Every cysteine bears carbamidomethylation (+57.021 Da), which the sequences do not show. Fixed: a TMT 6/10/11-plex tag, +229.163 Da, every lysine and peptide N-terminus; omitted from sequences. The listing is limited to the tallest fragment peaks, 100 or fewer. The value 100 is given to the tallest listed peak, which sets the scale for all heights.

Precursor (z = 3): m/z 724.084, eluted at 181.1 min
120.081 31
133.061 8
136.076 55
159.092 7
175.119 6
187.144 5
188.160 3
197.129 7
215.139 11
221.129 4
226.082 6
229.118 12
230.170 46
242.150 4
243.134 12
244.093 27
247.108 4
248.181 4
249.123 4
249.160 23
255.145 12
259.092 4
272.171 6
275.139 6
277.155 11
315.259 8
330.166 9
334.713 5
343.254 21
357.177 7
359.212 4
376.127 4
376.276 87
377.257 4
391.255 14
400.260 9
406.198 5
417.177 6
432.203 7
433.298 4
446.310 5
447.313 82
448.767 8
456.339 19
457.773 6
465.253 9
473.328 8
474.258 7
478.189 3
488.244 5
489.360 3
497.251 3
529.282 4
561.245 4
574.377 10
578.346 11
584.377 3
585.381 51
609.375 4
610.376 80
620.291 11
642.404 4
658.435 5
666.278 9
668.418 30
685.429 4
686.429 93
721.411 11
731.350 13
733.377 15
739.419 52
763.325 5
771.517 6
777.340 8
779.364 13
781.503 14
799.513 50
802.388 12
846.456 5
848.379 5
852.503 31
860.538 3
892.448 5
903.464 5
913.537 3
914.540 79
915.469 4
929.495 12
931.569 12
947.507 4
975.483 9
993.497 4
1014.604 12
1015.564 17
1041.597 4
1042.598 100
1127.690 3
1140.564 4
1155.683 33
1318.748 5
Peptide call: LLETIDQLYLEYAK
Estimated confidence: 99%
Mods: only the fixed ones
Formula: C96[13C]8H166N18[15N]2O29
Calculated monoisotopic mass: 2169.2339 Da
Intensity explained: 72%
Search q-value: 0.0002
Source protein: Alpha-actinin-1 (ACTN1, P12814)
Position in protein: 503-516
Residues whose order the peaks leave open: none
Peak labels:
| m/z | ion |
|---|---|
| 376.28 | y1+ |
| 447.31 | y2+ |
| 610.38 | y3+ |
| 739.42 | y4+ |
| 852.50 | y5+ |
| 1015.56 | y6+ |
| 343.25 | b1+ |
| 456.34 | b2+ |
| 585.38 | b3+ |
| 686.43 | b4+ |
| 799.51 | b5+ |
| 914.54 | b6+ |
| 1042.60 | b7+ |
| 1155.68 | b8+ |
| 1318.75 | b9+ |
| 721.41 | y4-H2O+ |
| 668.42 | b4-H2O+ |
| 781.50 | b5-H2O+ |
| 315.26 | a1+ |
| 658.44 | a4+ |
| 771.52 | a5+ |
| 1014.60 | a7+ |
| 1127.69 | a8+ |
| 187.14 | internal TI-CO |
| 197.13 | internal TI-H2O |
| 215.14 | internal TI |
| 229.12 | internal ID |
| 242.15 | internal QL |
| 243.13 | internal LE |
| 244.09 | internal DQ |
| 249.16 | internal LY-CO |
| 277.16 | internal LY |
| 330.17 | internal TID |
| 357.18 | internal IDQ |
| 406.20 | internal YLE |
| 136.08 | immonium Y |
| 230.17 | tag ion |

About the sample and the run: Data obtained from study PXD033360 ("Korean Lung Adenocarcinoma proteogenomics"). The specimen is from Homo sapiens. Sample conditions: material: lung tissue; clinical group: never-smoker lung adenocarcinoma without EGFR or ALK alteration; extract: tryptic peptides, high-pH reversed-phase fraction, global proteome; fraction: 21. The protease used was trypsin. Fragmentation was carried out by HCD, with Q Exactive as the instrument.